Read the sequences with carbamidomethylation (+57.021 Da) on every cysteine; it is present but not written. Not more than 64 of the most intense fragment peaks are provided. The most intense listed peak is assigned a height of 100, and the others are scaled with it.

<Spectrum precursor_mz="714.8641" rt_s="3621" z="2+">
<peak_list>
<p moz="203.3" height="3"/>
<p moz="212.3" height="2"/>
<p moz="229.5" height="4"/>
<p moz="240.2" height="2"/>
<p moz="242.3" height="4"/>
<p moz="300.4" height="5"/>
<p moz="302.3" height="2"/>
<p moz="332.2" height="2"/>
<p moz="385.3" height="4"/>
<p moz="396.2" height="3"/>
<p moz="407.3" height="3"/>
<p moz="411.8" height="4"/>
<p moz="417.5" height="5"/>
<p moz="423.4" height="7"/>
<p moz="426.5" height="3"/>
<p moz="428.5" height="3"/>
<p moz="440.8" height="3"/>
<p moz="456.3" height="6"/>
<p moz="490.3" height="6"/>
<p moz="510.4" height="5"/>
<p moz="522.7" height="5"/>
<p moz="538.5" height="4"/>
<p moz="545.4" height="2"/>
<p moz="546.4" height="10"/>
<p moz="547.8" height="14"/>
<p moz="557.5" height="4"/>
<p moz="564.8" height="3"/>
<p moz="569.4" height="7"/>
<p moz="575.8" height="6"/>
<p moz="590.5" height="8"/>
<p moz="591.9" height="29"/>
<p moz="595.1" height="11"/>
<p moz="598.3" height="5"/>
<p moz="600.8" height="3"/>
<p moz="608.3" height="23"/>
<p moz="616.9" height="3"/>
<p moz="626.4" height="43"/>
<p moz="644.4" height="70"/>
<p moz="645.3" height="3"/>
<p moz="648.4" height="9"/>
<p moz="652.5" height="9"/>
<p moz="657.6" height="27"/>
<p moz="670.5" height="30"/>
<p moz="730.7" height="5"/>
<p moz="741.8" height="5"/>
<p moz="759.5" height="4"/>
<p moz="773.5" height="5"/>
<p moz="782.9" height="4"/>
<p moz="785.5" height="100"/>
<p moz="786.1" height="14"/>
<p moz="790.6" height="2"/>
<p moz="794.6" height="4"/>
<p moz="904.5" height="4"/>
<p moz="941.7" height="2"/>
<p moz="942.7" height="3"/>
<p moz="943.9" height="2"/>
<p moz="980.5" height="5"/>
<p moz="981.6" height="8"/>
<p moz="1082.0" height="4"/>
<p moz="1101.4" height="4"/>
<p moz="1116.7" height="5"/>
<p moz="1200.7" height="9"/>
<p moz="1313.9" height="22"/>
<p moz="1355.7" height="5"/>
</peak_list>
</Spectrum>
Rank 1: QVTESVPDSGTVLP
Estimated probability: 98%
Lower-ranked matches: nothing close
Modified residues: none; Chemical formula: C61H101N15O24; Mass error: -0.5 ppm; Matched intensity: 46%; Protein match: Protein CutA (CUTA, A0A8D0JKC2); Residues: 189-202; Protein's organism: Sus scrofa; Precursor neutral mass: 1427.714 Da; Order not shown by the fragments: Q1-S5, P7-T11
Annotation:
m/z 212.3: y2-NH3
m/z 545.4: b5
m/z 626.4: b6-H2O
m/z 644.4: b6
m/z 645.3: b6 isotope
m/z 670.5: y7-H2O
m/z 785.5: y8
m/z 1101.4: b11
m/z 1200.7: b12
m/z 1313.9: b13

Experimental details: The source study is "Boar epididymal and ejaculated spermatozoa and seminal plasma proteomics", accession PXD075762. Material from Sus scrofa domesticus was analysed. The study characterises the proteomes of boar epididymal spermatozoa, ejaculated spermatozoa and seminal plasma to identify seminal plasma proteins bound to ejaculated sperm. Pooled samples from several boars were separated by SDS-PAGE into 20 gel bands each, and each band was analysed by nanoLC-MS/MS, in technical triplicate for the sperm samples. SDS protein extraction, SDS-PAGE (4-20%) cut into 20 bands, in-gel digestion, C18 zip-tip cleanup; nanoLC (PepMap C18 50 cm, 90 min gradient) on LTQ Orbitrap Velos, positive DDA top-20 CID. Conditions of this sample: strain: Pietrain; material: epididymal spermatozoa; health: mature fertile; fraction: gel band 17; extract: SDS extraction, SDS-PAGE in-gel tryptic digest. Protease: trypsin. Acquisition: CID on LTQ Orbitrap Velos. Low-resolution MS/MS; allow 0.5 m/z on fragment masses.